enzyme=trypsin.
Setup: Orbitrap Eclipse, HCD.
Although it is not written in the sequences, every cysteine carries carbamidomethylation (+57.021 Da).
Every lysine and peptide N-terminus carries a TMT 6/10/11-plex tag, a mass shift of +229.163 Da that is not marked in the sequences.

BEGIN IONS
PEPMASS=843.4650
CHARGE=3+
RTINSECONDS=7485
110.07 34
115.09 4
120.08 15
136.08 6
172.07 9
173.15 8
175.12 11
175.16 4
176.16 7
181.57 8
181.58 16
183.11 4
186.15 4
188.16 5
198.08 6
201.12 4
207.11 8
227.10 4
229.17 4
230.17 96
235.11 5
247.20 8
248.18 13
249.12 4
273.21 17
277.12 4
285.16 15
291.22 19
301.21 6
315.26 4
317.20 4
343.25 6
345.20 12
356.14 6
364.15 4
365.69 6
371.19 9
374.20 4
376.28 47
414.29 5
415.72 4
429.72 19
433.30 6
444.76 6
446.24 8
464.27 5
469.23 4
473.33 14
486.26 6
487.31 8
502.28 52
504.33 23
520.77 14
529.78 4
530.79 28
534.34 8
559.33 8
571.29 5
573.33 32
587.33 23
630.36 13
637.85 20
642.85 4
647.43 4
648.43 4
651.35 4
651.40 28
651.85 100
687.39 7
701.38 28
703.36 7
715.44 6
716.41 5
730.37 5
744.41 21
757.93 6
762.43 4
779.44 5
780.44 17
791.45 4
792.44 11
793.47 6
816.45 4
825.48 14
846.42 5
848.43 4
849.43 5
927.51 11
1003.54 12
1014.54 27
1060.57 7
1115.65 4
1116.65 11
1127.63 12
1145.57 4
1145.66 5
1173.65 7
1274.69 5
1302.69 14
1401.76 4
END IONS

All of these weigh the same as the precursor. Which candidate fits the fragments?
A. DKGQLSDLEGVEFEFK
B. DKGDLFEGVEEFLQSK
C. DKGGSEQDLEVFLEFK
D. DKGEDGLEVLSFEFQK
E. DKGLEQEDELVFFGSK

It's D: DKGEDGLEVLSFEFQK.

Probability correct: 99%
Assignments: 120.08 imm(F); 183.11 internal-LS-H2O; 201.12 internal-LS; 207.11 internal-SF-CO; 230.17 cleaved tag; 235.11 internal-SF; 249.12 internal-FE-CO; 277.12 internal-FE; 317.20 a1; 345.20 b1; 364.15 internal-SFE; 376.28 y1; 444.76 b4^2+; 487.31 y2-NH3; 502.28 b5^2+; 504.33 y2; 530.79 b6^2+; 587.33 b7^2+; 642.85 b8-H2O^2+; 651.40 y3; 651.85 b8^2+; 701.38 b9^2+; 757.93 b10^2+; 762.43 y4-H2O; 780.44 y4; 792.44 b11-H2O^2+; 927.51 y5; 1003.54 b5; 1014.54 y6; 1060.57 b6; 1127.63 y7; 1145.66 a7; 1173.65 b7; 1274.69 a8; 1302.69 b8; 1401.76 b9